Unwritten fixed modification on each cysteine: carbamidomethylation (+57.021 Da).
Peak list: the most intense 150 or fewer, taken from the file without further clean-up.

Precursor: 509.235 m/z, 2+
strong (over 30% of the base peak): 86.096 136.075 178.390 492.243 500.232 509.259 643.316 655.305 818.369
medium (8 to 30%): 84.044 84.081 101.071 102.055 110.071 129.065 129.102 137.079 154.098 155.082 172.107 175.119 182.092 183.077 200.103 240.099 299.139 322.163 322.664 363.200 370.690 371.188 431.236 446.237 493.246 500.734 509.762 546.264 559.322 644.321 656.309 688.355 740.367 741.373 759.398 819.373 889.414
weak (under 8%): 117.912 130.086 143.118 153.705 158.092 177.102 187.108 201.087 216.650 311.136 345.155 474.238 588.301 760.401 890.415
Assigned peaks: 175.119 = y(1); 363.200 = y(3); 492.243 = y(4); 655.305 = y(5); 818.369 = y(6); 889.414 = y(7); 200.103 = b(2); 158.092 = y(1)-NH3; 182.092 = b(2)-H2O; 183.077 = b(2)-NH3; 345.155 = b(3)-H2O; 101.071 = a(1); 172.107 = a(2); 500.232 = p-H2O^2; 84.044 = imm(E-H2O); 102.055 = imm(E); 136.075 = imm(Y); 137.079 = imm(Y) iso1; 493.246 = y(4) iso1; 500.734 = p-H2O^2 iso1; 656.309 = y(5) iso1; 819.373 = y(6) iso1; 890.415 = y(7) iso1
First choice: QAYYESTR, probability 0.99
Intensity explained: 44%
Cleavages seen: 6 of 7
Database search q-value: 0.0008
From protein: Filaggrin (FLG, P20930)
Location: 83-90
Organism: Homo sapiens
Neutral mass: 1016.455 Da
Cleavage: one end was not made by the enzyme

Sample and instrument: The sample material stems from Homo sapiens. Experimental condition: material: facial skin (microdermabrasion sample). Enzyme used for proteolysis: trypsin. Fragmentation: HCD; instrument: Orbitrap Fusion Lumos.